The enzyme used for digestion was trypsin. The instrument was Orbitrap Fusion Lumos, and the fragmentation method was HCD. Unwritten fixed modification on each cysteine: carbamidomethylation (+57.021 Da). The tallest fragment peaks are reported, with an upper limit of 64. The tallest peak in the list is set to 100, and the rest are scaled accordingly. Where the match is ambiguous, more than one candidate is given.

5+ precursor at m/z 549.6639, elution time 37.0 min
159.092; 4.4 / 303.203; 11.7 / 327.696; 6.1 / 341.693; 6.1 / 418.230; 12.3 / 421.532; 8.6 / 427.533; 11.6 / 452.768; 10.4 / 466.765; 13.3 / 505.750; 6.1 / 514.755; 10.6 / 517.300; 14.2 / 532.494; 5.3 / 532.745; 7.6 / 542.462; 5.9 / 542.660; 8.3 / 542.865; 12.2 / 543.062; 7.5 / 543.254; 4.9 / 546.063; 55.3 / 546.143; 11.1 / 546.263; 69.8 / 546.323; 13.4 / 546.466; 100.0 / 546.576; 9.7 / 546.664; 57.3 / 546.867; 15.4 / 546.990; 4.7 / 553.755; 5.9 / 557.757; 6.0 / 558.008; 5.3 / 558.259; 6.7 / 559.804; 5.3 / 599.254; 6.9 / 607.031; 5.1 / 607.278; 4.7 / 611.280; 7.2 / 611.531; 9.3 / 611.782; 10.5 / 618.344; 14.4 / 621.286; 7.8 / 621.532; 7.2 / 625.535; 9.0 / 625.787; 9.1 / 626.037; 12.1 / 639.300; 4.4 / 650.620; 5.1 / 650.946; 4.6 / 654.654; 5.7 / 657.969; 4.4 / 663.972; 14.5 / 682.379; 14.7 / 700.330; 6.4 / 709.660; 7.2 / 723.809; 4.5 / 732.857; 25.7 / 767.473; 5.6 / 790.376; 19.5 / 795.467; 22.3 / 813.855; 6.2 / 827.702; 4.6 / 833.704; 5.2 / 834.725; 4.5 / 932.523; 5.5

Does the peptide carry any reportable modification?
No reportable modification.

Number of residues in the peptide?
24 residues long.

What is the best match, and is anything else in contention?
LRQFHLHWGSSDDHGSEHTVDGVK, confident, 99%

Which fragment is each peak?
303.203 (y3+), 418.230 (y4+), 517.300 (y5+), 618.344 (y6+), 514.755 (y10++), 427.533 (y12+++), 813.855 (y16++), 650.620 (y18+++), 682.379 (b5+), 341.693 (b5++), 795.467 (b6+), 932.523 (b7+), 466.765 (b7++), 559.804 (b8++), 732.857 (b12++), 790.376 (b13++), 663.972 (b17+++), 709.660 (b18+++), 833.704 (b22+++), 505.750 (y10-H2O++), 767.473 (a6+), 546.063 (precursor-H2O^5), 546.263 (precursor-NH3^5), 159.092 (imm(W)), 546.466 (precursor-NH3^5 M+1), 546.664 (precursor-NH3^5 M+2), 546.867 (precursor-NH3^5 M+3)

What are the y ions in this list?
y3, y4, y5, y6, y10, y12, y16 and y18.